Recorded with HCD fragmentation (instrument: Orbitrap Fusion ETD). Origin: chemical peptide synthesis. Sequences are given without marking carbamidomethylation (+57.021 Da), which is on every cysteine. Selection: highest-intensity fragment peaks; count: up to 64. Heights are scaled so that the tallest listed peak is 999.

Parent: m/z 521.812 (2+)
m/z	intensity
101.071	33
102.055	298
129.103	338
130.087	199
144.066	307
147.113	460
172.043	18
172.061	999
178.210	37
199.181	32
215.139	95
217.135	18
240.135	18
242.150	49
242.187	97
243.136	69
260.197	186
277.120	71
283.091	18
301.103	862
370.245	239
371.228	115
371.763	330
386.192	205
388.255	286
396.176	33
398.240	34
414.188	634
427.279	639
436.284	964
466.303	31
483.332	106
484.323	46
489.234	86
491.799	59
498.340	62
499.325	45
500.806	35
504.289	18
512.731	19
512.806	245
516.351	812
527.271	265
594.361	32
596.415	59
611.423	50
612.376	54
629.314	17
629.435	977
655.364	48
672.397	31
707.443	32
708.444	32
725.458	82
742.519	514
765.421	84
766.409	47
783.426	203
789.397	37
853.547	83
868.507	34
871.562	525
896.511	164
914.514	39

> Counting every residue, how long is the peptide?
8 residues long.

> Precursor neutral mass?
The m/z less the proton mass (1.00728), all multiplied by 2, is 1041.609 Da.

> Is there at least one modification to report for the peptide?
Yes, the peptide is modified: acetylation on the N-terminus.

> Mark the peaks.
147.113 y(1) +K, 260.197 y(2) +L, 388.255 y(3) +Q, 516.351 y(4) +K, 629.435 y(5) +L, 742.519 y(6) +L, 371.763 y(6)++, 871.562 y(7) +E, 436.284 y(7)++, 172.061 b(1) +[Acetyl]-E, 301.103 b(2) +E, 414.188 b(3) +L, 527.271 b(4) +L, 655.364 b(5) +K, 783.426 b(6) +Q, 896.511 b(7) +L, 129.103 y(1)-H2O, 130.087 y(1)-NH3, 242.187 y(2)-H2O, 370.245 y(3)-H2O, 371.228 y(3)-NH3, 498.340 y(4)-H2O, 499.325 y(4)-NH3, 853.547 y(7)-H2O, 427.279 y(7)-H2O++, 283.091 b(2)-H2O, 396.176 b(3)-H2O, 765.421 b(6)-H2O, 144.066 a(1), 386.192 a(3), 512.806 prec-H2O++, 215.139 int(EL-CO), 242.150 int(QL), 243.136 int(EL), 483.332 int(LLKQ), 101.071 immonium Q, 102.055 immonium E

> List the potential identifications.
[Acetyl]-EELLKQLK
Estimated probability: 90%